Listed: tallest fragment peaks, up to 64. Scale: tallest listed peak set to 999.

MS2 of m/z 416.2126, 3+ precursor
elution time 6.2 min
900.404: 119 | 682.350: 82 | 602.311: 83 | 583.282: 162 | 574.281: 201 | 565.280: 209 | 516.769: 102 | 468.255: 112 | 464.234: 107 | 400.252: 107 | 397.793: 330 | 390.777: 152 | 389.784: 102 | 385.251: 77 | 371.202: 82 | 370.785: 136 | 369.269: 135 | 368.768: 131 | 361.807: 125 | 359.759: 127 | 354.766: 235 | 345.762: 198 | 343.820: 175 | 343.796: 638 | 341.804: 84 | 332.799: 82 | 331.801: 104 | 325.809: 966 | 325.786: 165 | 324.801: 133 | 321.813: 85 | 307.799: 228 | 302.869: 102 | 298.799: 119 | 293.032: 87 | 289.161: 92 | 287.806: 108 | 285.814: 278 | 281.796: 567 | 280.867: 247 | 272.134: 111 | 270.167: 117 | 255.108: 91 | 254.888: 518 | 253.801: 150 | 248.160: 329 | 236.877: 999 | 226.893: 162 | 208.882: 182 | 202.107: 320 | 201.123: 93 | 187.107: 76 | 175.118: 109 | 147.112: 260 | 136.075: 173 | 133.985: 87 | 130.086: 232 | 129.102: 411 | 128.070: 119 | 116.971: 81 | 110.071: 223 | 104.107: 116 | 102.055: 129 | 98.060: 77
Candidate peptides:
1. VDRPVDTSETK	fairly confident
Mods: none
Elemental formula: C51H87N15O21
Mass error: -3.3 ppm
Cleavages seen: 8 of 10
Taxon: Mus musculus
Observed mass: 1245.616 Da
Stretches of unproven order: V5-D6, S8-E9
Identified fragments: y1-H2O = 129.10 | y2 = 248.16 | y1 = 147.11 | y1-NH3 = 130.09 | y5 = 565.28 | y10++ = 574.28 | imm(E) = 102.06 | b4 = 468.26 | y4 = 464.23 | y9++ = 516.77 | b6 = 682.35 | b3 = 371.20 | a2 = 187.11

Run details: Sample from Mus musculus. Sample details: treatment: anti-DBT antibody pull-down. Digested with trypsin. Acquired on Q Exactive with HCD.